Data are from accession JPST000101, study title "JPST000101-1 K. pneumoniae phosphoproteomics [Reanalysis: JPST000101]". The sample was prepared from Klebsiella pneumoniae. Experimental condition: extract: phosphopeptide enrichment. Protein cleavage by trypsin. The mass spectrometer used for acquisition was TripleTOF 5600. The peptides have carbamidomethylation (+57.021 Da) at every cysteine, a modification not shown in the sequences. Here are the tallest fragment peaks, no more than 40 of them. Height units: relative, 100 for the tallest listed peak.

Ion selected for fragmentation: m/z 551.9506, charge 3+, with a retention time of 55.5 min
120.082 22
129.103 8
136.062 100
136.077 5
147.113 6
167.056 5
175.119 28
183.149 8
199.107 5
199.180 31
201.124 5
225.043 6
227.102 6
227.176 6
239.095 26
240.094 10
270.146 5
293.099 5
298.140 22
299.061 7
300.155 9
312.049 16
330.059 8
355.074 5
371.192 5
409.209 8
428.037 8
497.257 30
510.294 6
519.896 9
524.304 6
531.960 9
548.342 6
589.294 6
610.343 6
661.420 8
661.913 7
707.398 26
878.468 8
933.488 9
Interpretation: LIDS(ph)IVPEPLGGAHR - 0.99
PTMs: phosphorylation on S4; Chemical formula: C70H117N20O24P; Monoisotopic mass: 1652.8287 Da; Intensity explained: 28%; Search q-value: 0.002; From protein: Acetyl-coenzyme A carboxylase carboxyl transferase subunit alpha (accA, A6T4Y7); Location: 263-277; Order not fixed by the main ion series: D3-V6, P7-E8, G11-H14
Explained peaks:
- y1 +R, 175.119
- y5, 497.257
- y6 +L, 610.343
- y7 +P, 707.398
- y9 +PE, 933.488
- b2 +LI, 227.176
- b5-H3PO4, 524.304
- a2, 199.180